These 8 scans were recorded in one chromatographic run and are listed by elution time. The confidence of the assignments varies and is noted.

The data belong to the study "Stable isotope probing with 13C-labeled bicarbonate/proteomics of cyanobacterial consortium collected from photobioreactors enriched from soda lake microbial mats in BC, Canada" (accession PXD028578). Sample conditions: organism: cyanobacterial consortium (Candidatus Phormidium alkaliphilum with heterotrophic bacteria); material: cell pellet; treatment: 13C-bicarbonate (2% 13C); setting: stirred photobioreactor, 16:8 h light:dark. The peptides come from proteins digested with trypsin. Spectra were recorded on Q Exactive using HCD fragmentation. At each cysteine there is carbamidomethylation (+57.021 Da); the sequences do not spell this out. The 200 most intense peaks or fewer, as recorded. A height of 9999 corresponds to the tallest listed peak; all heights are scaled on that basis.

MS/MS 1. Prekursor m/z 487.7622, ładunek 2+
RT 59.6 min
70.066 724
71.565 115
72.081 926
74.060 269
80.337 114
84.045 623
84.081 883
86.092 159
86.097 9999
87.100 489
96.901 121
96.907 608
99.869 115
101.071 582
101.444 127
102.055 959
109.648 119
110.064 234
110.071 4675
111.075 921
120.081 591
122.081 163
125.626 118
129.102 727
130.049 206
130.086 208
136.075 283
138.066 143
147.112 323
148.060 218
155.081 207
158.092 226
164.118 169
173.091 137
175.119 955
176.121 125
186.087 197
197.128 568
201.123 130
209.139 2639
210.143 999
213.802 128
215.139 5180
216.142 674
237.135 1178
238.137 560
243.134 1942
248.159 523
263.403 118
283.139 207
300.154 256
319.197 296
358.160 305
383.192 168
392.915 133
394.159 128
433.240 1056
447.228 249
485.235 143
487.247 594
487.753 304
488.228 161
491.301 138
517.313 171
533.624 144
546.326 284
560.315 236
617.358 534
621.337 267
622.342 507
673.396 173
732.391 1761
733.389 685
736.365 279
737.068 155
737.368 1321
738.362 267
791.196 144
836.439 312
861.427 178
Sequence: LEDAINATK [uncertain, 45%]; alternatively IEDALNATK [uncertain, 45%]
Leucine and isoleucine cannot be told apart here.
Annotation (top candidate): 86.10 = imm(L/I), 215.14 = a2, 243.13 = b2, 732.39 = y7, 433.24 = y4, 102.06 = imm(E), 84.08 = imm(K-NH3), 129.10 = y1-H2O, 733.39 = y7 isotope, 216.14 = a2 isotope, 84.05 = imm(E-H2O), 617.36 = y6, 248.16 = y2, 87.10 = imm(L/I) isotope, 147.11 = y1, 358.16 = b3, 319.20 = y3, 546.33 = y5, 74.06 = imm(T), 300.15 = internal DAI, 158.09 = internal NA-CO, 130.09 = y1-NH3, 155.08 = internal AT-H2O, 186.09 = internal NA, 861.43 = y8, 173.09 = internal AT

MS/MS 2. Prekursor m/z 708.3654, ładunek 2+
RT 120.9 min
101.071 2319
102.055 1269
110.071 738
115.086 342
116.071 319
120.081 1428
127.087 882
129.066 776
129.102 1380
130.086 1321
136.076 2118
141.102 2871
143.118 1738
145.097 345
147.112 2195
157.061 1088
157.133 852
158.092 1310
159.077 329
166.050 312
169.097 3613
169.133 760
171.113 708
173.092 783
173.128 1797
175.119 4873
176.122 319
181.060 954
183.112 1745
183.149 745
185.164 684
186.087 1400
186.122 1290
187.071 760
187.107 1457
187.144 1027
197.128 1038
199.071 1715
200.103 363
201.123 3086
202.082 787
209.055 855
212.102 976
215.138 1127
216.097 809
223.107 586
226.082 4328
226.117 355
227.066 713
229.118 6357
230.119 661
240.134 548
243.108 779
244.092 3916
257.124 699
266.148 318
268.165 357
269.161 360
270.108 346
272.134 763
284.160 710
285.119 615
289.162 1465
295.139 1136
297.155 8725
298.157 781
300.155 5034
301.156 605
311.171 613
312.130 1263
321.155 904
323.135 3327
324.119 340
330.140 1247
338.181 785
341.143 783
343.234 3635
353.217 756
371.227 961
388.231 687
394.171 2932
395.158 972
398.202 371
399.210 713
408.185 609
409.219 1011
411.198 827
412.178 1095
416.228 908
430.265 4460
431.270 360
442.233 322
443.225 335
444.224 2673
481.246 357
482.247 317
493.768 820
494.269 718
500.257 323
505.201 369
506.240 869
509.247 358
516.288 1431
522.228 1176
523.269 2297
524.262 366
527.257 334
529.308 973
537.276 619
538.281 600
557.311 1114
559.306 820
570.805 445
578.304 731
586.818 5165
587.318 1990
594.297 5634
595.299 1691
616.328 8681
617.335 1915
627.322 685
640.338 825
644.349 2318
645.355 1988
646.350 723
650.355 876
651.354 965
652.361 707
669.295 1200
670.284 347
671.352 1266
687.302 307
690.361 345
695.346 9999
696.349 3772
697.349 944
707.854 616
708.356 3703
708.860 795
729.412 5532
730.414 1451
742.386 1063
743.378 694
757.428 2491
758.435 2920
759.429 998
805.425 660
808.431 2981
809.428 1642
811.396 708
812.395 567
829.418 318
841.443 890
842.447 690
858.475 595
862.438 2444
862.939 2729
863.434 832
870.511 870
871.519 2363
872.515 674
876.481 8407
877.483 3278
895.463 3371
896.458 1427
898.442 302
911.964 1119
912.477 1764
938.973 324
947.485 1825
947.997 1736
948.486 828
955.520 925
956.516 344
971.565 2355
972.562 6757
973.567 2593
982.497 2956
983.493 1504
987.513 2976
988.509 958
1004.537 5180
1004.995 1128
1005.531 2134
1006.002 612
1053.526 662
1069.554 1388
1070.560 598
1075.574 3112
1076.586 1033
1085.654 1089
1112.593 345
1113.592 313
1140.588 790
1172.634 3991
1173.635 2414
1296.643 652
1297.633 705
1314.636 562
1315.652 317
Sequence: ENPAQFIGESPVK [secure, 99%]
Precursor mass error: +4.9 ppm
Annotation: 297.16 = internal PAQ, 616.33 = y6, 876.48 = y8, 729.41 = y7, 1004.54 = y9, 586.82 = y11(2+), 300.16 = y6-NH3(2+), 430.27 = y4, 226.08 = b2-H2O, 1172.63 = y11, 244.09 = b2, 708.36 = prec(2+), 343.23 = y3, 323.14 = b3-H2O, 877.48 = y8 isotope, 1075.57 = y10, 987.51 = y9-NH3, 394.17 = b4-H2O, 444.22 = internal PAQF, 1173.64 = y11 isotope, 101.07 = imm(Q), 147.11 = y1, 1005.53 = y9 isotope, 587.32 = y11(2+) isotope, 617.34 = y6 isotope, 730.41 = y7 isotope, 120.08 = imm(F), 129.10 = y1-H2O, 130.09 = y1-NH3, 102.06 = a1, 669.30 = b6-H2O, 522.23 = b5-H2O, 412.18 = b4, 1076.59 = y10 isotope, 395.16 = b4-NH3, 988.51 = y9-NH3 isotope, 411.20 = internal NPAQ, 493.77 = y9-H2O(2+), 559.31 = y5, 216.10 = a2, 708.86 = prec(2+) isotope, 341.14 = b3, 298.16 = internal PAQ isotope, 578.30 = y11-NH3(2+), 494.27 = y9-H2O(2+) isotope, 227.07 = b2-NH3, 284.16 = internal SPV, 858.48 = y8-H2O, 431.27 = y4 isotope, 670.28 = b6-NH3, 324.12 = b3-NH3, 266.15 = internal SPV-H2O, 687.30 = b6
Probably mixed in: GANSLTLLQQVNR (2+, m/z 707.39): 129.07 = b2, 175.12 = y1, 243.11 = b3, 289.16 = y2, 330.14 = b4, 388.23 = y3, 443.23 = b5, 516.29 = y4, 644.35 = y5, 757.43 = y6, 870.51 = y7, 971.57 = y8

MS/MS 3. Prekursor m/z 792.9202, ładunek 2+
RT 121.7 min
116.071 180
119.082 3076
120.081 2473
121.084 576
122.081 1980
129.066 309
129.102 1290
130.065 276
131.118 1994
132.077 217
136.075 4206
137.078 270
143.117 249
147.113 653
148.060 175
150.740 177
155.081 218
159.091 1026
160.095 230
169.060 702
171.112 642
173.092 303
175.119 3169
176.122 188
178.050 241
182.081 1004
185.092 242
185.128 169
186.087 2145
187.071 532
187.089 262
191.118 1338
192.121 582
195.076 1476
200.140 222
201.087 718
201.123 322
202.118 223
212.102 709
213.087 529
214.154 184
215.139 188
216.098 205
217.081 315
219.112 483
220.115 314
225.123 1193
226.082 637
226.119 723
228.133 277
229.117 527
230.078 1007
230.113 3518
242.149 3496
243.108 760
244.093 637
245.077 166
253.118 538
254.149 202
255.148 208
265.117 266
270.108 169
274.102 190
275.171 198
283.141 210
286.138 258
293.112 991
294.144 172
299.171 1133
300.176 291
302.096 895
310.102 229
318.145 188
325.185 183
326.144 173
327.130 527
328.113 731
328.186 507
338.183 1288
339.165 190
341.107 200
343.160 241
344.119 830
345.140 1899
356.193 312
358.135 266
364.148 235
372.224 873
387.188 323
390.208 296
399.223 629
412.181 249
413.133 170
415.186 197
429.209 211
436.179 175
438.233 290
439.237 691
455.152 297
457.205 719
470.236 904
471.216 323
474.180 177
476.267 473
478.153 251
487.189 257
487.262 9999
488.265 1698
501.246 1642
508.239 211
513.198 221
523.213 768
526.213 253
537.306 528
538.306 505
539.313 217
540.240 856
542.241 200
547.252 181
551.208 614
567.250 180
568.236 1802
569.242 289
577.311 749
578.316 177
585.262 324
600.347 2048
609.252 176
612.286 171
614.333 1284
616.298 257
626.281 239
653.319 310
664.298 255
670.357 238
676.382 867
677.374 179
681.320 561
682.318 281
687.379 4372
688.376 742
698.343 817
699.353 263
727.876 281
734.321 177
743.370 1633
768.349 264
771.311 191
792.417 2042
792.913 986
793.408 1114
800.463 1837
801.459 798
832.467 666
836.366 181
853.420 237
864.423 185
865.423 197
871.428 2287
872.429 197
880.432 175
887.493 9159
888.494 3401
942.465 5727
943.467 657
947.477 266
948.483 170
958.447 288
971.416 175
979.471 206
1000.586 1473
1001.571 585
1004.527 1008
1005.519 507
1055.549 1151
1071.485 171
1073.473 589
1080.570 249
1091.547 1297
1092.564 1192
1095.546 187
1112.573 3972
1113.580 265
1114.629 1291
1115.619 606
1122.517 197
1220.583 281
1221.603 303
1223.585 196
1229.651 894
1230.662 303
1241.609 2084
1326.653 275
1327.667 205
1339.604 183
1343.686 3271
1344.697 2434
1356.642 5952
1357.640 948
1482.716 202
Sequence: LQNDNISLSLPSQR [secure, 99%]
Precursor mass error: -0.6 ppm
Annotation: 487.26 = y4, 887.49 = y8, 687.38 = y6, 242.15 = b2, 888.49 = y8 isotope, 1343.69 = y12, 175.12 = y1, 1344.70 = y12 isotope, 600.35 = y5, 800.46 = y7, 568.24 = b5-NH3, 488.27 = y4 isotope, 1000.59 = y9, 1114.63 = y10, 338.18 = b3-H2O, 225.12 = b2-NH3, 470.24 = y4-NH3, 1229.65 = y11, 344.12 = internal NDN, 698.34 = b6, 801.46 = y7 isotope, 688.38 = y6 isotope, 457.21 = internal NDNI, 681.32 = b6-NH3, 585.26 = b5, 471.22 = b4, 356.19 = b3, 1230.66 = y11 isotope, 390.21 = y3, 569.24 = b5-NH3 isotope, 682.32 = b6-NH3 isotope, 1326.65 = y12-NH3, 358.14 = internal QND, 768.35 = b7-NH3, 699.35 = b6 isotope, 1080.57 = b10-H2O, 343.16 = internal DNI, 670.36 = y6-NH3, 1327.67 = y12-NH3 isotope, 339.17 = b3-NH3, 176.12 = y1 isotope, 214.15 = a2, 567.25 = b5-H2O
Probably mixed in: TQDEGLAQELYYR (2+, m/z 793.38): 230.11 = b2, 345.14 = b3, 474.18 = b4, 501.25 = y3, 614.33 = y4, 743.37 = y5, 871.43 = y6, 942.47 = y7, 1055.55 = y8, 1112.57 = y9, 1241.61 = y10, 1356.64 = y11

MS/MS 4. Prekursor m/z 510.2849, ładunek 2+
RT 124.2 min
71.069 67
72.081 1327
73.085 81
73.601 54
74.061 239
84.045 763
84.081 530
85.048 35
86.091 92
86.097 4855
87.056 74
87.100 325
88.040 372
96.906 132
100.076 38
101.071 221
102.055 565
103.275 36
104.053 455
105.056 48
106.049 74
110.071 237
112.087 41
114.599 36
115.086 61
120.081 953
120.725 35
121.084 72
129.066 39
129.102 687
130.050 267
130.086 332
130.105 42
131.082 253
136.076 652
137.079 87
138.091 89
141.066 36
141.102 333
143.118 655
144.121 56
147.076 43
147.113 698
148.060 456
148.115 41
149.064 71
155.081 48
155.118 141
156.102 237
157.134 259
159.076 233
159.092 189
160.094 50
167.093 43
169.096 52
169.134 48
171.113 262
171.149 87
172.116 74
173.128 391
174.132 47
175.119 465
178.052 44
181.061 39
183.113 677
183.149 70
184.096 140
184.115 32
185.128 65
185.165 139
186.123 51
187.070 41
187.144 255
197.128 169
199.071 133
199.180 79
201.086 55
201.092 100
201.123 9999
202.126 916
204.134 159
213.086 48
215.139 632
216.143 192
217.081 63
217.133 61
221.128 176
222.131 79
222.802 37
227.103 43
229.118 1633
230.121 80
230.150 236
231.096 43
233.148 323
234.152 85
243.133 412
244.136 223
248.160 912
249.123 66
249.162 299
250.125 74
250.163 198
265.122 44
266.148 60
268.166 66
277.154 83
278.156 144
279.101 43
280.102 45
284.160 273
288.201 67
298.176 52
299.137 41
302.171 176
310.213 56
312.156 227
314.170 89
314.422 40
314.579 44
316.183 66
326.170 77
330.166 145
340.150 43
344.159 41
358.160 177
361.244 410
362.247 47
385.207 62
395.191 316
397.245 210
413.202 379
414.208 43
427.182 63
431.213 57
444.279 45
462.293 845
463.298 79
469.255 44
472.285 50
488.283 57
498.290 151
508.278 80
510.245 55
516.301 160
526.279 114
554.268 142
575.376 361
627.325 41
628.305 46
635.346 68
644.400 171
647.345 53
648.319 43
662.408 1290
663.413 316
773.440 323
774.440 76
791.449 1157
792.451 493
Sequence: DLESLTLTK [secure, 99%]
Precursor mass error: +0.6 ppm
Annotation: 201.12 = a2, 86.10 = imm(L/I), 229.12 = b2, 662.41 = y6, 791.45 = y7, 202.13 = a2 isotope, 248.16 = y2, 462.29 = y4, 84.05 = imm(E-H2O), 147.11 = y1, 129.10 = y1-H2O, 215.14 = internal LT, 102.06 = imm(E), 84.08 = imm(K-NH3), 792.45 = y7 isotope, 243.13 = internal LE, 361.24 = y3, 88.04 = a1, 575.38 = y5, 130.09 = y1-NH3, 87.10 = imm(L/I) isotope, 773.44 = y7-H2O, 663.41 = y6 isotope, 249.16 = y2 isotope, 284.16 = internal SLT-H2O, 187.14 = internal LT-CO, 74.06 = imm(T), 230.15 = y2-H2O, 216.14 = internal LT isotope, 358.16 = b3, 302.17 = internal SLT, 644.40 = y6-H2O, 197.13 = internal LT-H2O, 330.17 = a3, 199.07 = internal ES-H2O, 230.12 = b2 isotope, 463.30 = y4 isotope, 774.44 = y7-H2O isotope, 217.08 = internal ES, 427.18 = b4-H2O, 431.21 = internal ESLT, 362.25 = y3 isotope, 444.28 = y4-H2O, 340.15 = b3-H2O, 130.11 = y1-H2O isotope, 148.12 = y1 isotope, 85.05 = imm(E-H2O) isotope

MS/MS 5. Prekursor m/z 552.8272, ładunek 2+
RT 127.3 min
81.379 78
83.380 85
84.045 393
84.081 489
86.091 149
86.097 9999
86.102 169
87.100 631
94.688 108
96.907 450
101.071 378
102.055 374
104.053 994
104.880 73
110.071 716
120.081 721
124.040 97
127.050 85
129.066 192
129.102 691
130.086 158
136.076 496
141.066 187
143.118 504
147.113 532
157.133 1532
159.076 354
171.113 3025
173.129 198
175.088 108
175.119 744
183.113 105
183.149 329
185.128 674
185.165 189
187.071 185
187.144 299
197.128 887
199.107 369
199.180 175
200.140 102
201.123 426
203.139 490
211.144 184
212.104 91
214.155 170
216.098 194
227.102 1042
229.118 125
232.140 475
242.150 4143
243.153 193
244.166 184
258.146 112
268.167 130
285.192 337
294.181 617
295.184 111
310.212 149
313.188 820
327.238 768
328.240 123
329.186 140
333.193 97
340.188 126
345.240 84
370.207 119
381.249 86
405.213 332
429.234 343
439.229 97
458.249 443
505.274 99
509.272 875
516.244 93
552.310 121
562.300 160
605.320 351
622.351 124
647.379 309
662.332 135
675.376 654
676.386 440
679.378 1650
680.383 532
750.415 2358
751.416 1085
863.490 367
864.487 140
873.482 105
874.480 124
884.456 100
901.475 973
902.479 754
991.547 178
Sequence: LGAIAGLSQFK [probable, 90%]
Precursor mass error: +5.4 ppm
Annotation: 86.10 = imm(L/I), 242.15 = b3, 171.11 = b2, 750.42 = y7, 679.38 = y6, 157.13 = internal AI-CO, 751.42 = y7 isotope, 509.27 = y4, 313.19 = internal GAIA, 120.08 = imm(F), 129.10 = y1-H2O, 185.13 = internal AI, 87.10 = imm(L/I) isotope, 294.18 = y2, 147.11 = y1, 680.38 = y6 isotope, 143.12 = a2, 84.08 = imm(K-NH3), 201.12 = internal LS, 84.05 = imm(Q-NH3), 101.07 = imm(Q), 863.49 = y8, 405.21 = y3-NH3, 173.13 = internal LS-CO, 216.10 = internal SQ, 243.15 = b3 isotope, 129.07 = internal GA, 991.55 = y10, 214.16 = a3, 130.09 = y1-NH3, 864.49 = y8 isotope, 340.19 = y6(2+), 622.35 = y5, 258.15 = internal GLS, 295.18 = y2 isotope, 183.11 = internal LS-H2O

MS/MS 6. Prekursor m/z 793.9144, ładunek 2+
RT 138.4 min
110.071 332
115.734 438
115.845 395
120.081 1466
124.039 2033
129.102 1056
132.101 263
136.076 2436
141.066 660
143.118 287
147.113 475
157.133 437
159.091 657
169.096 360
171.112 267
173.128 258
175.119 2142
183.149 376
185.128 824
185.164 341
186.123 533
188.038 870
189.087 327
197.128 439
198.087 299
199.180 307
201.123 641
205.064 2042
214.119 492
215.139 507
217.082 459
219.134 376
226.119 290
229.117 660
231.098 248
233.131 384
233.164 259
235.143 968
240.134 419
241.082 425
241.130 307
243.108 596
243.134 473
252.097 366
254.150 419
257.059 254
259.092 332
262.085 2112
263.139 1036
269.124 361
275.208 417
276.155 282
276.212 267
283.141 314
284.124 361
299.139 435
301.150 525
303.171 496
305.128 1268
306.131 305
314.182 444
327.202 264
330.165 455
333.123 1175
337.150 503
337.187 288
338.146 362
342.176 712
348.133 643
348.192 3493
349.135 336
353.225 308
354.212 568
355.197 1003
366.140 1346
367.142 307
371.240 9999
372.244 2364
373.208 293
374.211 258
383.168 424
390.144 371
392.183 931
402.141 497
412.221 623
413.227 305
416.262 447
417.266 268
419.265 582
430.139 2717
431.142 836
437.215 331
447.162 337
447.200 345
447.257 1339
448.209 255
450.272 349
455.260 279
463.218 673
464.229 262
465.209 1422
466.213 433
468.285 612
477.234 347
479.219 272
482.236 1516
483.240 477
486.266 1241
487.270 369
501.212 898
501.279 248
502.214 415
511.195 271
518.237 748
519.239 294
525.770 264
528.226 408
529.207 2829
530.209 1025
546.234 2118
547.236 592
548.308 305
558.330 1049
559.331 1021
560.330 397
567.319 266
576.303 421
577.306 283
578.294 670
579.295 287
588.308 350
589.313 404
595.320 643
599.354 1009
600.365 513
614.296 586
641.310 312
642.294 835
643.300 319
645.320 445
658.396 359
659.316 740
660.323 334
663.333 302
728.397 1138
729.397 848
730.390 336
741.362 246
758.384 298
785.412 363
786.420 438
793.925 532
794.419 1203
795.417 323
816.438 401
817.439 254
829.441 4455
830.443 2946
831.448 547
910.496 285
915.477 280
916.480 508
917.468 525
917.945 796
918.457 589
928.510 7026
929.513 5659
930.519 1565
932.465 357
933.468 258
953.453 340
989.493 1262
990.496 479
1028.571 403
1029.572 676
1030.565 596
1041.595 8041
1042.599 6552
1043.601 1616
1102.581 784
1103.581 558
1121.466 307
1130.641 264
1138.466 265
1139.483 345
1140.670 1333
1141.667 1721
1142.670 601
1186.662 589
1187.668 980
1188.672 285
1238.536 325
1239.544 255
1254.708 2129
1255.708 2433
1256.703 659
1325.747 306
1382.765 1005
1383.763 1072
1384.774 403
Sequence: GM[+15.9949]GANVIVTEIDPVR [secure, 99%]
Precursor mass error: +0.5 ppm
Annotation: 371.24 = y3, 1041.60 = y9, 928.51 = y8, 1042.60 = y9 isotope, 929.51 = y8 isotope, 829.44 = y7, 830.44 = y7 isotope, 529.21 = b6-NH3, 430.14 = b5-NH3, 1255.71 = y11 isotope, 372.24 = y3 isotope, 175.12 = y1, 1254.71 = y11, 546.23 = b6, 262.09 = b3, 205.06 = b2, 1141.67 = y10 isotope, 1043.60 = y9 2nd isotope, 930.52 = y8 2nd isotope, 482.24 = b6-CH4SO, 1140.67 = y10, 305.13 = a4, 486.27 = y4, 333.12 = b4, 728.40 = y6, 1383.76 = y13 isotope, 530.21 = b6-NH3 isotope, 599.35 = y5, 1382.77 = y13, 729.40 = y6 isotope, 431.14 = b5-NH3 isotope, 642.29 = b7-NH3, 518.24 = a6, 659.32 = b7, 342.18 = internal GANV, 229.12 = internal ID, 141.07 = b2-CH4SO, 1256.70 = y11 2nd isotope, 595.32 = b7-CH4SO, 201.12 = internal VT, 1142.67 = y10 2nd isotope, 243.11 = internal GAN, 547.24 = b6 isotope, 354.21 = y3-NH3, 831.45 = y7 2nd isotope, 186.12 = internal NV-CO, 215.14 = internal EI-CO, 214.12 = internal NV, 483.24 = b6-CH4SO isotope, 243.13 = internal EI, 330.17 = internal VTE, 197.13 = internal PV, 383.17 = b5-CH4SO, 528.23 = b6-H2O, 1384.77 = y13 2nd isotope, 390.14 = internal M[+15.9949]GAN, 487.27 = y4 isotope, 269.12 = b4-CH4SO, 447.16 = b5, 730.39 = a8, 660.32 = b7 isotope, 643.30 = b7-NH3 isotope, 641.31 = b7-H2O, 1325.75 = y12, 306.13 = a4 isotope, 198.09 = b3-CH4SO, 758.38 = b8, 519.24 = a6 isotope, 910.50 = y8-H2O, 327.20 = internal NVI, 173.13 = internal VT-CO, 231.10 = internal TE, 741.36 = b8-NH3

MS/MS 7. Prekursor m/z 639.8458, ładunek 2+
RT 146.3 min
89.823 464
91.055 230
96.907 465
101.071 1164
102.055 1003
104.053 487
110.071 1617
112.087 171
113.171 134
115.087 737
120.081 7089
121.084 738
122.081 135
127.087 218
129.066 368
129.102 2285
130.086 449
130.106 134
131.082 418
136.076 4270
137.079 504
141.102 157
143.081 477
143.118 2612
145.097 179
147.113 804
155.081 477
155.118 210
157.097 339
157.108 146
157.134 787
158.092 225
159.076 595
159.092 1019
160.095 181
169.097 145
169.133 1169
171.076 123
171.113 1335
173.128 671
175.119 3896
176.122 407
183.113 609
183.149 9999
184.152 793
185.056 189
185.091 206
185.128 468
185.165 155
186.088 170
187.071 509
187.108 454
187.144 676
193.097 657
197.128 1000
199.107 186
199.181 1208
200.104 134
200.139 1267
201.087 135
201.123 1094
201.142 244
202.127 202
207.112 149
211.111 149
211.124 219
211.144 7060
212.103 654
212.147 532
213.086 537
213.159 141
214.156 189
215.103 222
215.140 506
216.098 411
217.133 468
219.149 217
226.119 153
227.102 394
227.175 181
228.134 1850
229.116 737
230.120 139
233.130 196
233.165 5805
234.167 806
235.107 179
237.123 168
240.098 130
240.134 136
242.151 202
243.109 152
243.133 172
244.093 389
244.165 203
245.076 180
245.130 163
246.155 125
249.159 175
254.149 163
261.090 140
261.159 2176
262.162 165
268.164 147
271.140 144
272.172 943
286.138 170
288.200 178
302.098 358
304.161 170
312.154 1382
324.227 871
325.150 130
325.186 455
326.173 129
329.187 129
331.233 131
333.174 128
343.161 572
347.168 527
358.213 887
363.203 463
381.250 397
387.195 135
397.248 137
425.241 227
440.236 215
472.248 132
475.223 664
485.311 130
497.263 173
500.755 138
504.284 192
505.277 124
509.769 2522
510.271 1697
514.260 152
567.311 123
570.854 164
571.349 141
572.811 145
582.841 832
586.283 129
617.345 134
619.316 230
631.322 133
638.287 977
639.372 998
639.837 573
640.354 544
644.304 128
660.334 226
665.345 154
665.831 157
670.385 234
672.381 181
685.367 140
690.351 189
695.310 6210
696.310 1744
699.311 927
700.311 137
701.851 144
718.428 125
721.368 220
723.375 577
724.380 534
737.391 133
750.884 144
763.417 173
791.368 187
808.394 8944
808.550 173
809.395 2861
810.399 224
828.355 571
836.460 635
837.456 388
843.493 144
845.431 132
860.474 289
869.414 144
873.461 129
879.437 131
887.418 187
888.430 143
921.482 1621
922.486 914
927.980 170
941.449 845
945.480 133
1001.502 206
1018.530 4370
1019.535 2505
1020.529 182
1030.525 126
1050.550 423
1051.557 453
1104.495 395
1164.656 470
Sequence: IFPIIGYQGDR [secure, 99%]
Precursor mass error: +0.2 ppm
Annotation: 183.15 = internal PI-CO, 808.39 = y7, 120.08 = imm(F), 211.14 = internal PI, 695.31 = y6, 233.17 = a2, 1018.53 = y9, 136.08 = imm(Y), 175.12 = y1, 809.40 = y7 isotope, 143.12 = internal IG-CO, 509.77 = y9(2+), 1019.54 = y9 isotope, 261.16 = b2, 696.31 = y6 isotope, 510.27 = y9(2+) isotope, 921.48 = y8, 171.11 = internal IG, 199.18 = internal II-CO, 101.07 = imm(Q), 922.49 = y8 isotope, 358.21 = b3, 324.23 = internal PII, 234.17 = a2 isotope, 184.15 = internal PI-CO isotope, 121.08 = imm(F) isotope, 475.22 = y4, 212.15 = internal PI isotope, 347.17 = y3, 137.08 = imm(Y) isotope, 217.13 = internal FP-CO, 176.12 = y1 isotope, 381.25 = internal PIIG, 158.09 = y1-NH3, 810.40 = y7 2nd isotope, 1001.50 = y9-NH3, 791.37 = y7-NH3, 1020.53 = y9 2nd isotope, 227.18 = internal II, 112.09 = imm(R-NH3), 186.09 = internal QG, 262.16 = b2 isotope, 245.13 = internal FP, 157.11 = y1-H2O

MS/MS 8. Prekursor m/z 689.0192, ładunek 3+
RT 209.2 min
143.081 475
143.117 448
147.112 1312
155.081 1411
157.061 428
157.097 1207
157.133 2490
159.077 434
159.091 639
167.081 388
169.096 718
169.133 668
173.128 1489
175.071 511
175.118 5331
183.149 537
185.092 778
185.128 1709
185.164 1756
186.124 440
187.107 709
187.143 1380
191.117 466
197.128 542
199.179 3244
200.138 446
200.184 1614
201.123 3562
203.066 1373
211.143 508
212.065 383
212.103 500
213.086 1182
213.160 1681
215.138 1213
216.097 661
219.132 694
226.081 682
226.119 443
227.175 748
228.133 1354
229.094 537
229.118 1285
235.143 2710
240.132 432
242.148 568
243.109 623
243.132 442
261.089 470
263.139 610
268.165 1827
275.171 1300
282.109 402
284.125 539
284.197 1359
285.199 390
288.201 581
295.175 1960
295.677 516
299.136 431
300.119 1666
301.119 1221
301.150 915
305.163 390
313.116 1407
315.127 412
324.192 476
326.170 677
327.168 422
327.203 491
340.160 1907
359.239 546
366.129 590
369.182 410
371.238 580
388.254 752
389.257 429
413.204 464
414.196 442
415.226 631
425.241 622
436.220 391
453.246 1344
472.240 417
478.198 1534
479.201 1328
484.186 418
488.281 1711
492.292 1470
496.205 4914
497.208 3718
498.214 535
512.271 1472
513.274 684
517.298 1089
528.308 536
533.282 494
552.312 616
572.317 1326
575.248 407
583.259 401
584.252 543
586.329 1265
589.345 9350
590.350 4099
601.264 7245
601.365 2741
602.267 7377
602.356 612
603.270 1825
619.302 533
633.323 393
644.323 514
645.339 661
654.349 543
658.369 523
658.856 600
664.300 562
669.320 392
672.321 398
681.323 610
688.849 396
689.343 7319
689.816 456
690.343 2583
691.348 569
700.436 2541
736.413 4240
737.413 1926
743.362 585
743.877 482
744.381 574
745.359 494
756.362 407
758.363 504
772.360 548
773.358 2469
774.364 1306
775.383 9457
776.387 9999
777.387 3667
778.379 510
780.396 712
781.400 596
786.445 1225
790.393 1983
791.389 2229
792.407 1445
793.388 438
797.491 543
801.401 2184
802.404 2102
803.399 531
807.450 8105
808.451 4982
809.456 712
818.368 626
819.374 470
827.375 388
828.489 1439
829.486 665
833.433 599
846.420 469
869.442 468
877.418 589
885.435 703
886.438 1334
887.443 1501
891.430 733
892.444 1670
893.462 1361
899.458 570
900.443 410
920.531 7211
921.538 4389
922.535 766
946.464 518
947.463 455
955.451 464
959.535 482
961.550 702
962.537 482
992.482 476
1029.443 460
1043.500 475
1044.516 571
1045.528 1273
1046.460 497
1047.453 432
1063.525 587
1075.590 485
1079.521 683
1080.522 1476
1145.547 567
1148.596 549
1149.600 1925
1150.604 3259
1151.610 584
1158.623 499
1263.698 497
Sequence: YVFGLPGEENMQVLEALR [probable, 90%]
Precursor mass error: +0.4 ppm
Annotation: 175.12 = y1, 601.37 = y5, 235.14 = a2, 700.44 = y6, 791.39 = y14-NH3(2+), 488.28 = y4, 828.49 = y7, 829.49 = y7 isotope, 263.14 = b2, 743.36 = y13(2+), 288.20 = y2, 359.24 = y3, 959.54 = y8, 992.48 = b9